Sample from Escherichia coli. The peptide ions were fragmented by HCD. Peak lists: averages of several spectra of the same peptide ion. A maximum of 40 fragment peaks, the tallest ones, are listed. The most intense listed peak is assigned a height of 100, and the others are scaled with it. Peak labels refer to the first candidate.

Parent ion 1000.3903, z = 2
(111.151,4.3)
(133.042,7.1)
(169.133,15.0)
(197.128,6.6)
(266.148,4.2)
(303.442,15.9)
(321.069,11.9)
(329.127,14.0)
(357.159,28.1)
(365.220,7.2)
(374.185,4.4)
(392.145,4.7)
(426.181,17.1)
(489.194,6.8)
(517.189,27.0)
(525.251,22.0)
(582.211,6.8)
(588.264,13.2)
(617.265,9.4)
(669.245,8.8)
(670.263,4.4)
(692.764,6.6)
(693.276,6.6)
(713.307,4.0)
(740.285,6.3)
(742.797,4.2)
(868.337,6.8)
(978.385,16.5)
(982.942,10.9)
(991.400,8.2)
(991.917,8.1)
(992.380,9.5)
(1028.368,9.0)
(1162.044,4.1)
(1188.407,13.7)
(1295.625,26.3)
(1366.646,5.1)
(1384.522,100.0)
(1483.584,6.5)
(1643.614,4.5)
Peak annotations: 582.211 -> y4, 669.245 -> y5, 740.285 -> y6, 868.337 -> y8, 1028.368 -> y9, 1188.407 -> y10, 1384.522 -> y12, 692.764 -> y12^2, 1483.584 -> y13, 1643.614 -> y14, 197.128 -> b2, 357.159 -> b3, 517.189 -> b4, 713.307 -> b6, 169.133 -> a2, 489.194 -> a4, 321.069 -> int. C(cam)C(cam), 133.042 -> C(cam) immonium, 693.276 -> y12^2 iso1
Assignment: PVC(cam)C(cam)VPVC(cam)C(cam)GAASSC(cam)C(cam)R, probability 0.99
Modifications: carbamidomethylation on C3, carbamidomethylation on C4, carbamidomethylation on C8, carbamidomethylation on C9, carbamidomethylation on C15 and carbamidomethylation on C16 | Explained intensity: 57% | Bonds covered: 11 of 16 | Order taken from the database: P1-V2, G10-A11, S14-R17